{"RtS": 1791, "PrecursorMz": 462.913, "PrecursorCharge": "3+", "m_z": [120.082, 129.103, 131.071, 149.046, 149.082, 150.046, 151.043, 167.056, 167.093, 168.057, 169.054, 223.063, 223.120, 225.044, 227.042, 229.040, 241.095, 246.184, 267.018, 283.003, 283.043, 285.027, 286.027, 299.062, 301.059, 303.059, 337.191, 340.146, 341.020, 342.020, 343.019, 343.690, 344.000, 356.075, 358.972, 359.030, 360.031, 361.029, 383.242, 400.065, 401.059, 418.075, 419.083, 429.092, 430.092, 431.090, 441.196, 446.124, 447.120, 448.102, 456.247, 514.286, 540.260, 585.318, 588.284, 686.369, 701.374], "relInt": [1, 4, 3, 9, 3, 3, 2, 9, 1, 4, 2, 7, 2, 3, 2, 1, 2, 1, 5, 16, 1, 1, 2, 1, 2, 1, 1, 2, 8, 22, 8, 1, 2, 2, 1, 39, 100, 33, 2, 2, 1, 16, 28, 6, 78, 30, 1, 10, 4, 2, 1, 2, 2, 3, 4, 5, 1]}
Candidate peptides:
  C[Carbamidomethyl]KELGITAMHVK (confidence 0.90)
Chemical formula: C59H103N17O17S2
Calculated mass: 1385.7159 Da
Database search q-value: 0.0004
Stretches of unproven order: C1-G5, V11-K12
Peak labels: 129.10 is y(1)-H2O; 246.18 is y(2); 343.69 is y(6)++; 383.24 is y(3); 514.29 is y(4); 585.32 is y(5); 588.28 is b(5); 686.37 is y(6); 701.37 is b(6)

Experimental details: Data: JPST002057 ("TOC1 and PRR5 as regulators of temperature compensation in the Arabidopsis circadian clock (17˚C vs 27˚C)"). The sample material stems from Arabidopsis thaliana. The study asks how the Arabidopsis circadian clock keeps a near-24 h period across ambient temperatures, focusing on the clock repressors TOC1 and PRR5 and their temperature-dependent ubiquitination and degradation by the E3 ligase LKP2. Protein cleavage by trypsin. Precursors were fragmented using HCD; instrument: Orbitrap Exploris 480.